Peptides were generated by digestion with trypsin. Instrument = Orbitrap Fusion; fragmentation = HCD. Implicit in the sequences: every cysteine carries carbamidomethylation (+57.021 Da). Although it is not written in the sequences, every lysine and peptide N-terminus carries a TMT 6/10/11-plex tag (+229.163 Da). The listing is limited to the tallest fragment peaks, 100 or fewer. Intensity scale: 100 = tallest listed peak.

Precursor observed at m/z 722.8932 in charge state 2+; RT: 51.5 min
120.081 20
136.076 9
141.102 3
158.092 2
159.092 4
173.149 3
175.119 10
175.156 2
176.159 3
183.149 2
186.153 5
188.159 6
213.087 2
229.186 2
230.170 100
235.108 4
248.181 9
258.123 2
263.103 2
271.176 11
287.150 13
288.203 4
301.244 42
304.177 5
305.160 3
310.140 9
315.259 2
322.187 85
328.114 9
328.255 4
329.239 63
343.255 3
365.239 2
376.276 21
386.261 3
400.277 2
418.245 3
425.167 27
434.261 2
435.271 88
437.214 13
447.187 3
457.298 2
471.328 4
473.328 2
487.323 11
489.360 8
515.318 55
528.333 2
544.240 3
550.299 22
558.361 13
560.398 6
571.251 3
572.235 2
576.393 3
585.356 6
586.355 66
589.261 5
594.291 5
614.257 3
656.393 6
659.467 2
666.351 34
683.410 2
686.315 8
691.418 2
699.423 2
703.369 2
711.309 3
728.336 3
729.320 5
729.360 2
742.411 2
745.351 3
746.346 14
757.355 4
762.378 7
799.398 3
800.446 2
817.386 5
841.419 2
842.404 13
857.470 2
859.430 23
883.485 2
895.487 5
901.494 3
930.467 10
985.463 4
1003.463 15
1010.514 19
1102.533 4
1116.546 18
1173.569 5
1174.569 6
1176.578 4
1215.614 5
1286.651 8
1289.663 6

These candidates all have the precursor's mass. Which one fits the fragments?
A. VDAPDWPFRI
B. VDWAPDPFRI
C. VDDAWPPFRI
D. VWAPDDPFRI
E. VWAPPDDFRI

Pick E, VWAPPDDFRI. Number of matched b and y ions: 6 for A, 5 for B, 5 for C, 11 for D and 13 for E.

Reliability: very high, 99%
Peak assignments:
y2 288.203
y3 435.271
y4 550.299
y6 762.378
y7 859.430
y8 930.467
y9 1116.546
b1 329.239
b2 515.318
b3 586.355
b4 683.410
b6 895.487
b7 1010.514
y2-NH3 271.176
y3-NH3 418.245
y6-NH3 745.351
y7-H2O 841.419
y7-NH3 842.404
a1 301.244
a2 487.323
a3 558.361
PD internal 213.087
DF-CO internal 235.108
WA internal 258.123
DF internal 263.103
FR internal 304.177
PPD internal 310.140
PDD internal 328.114
PPDD internal 425.167
PPDDF internal 572.235
PPDDFR internal 728.336
F immonium 120.081
W immonium 159.092
tag ion 230.170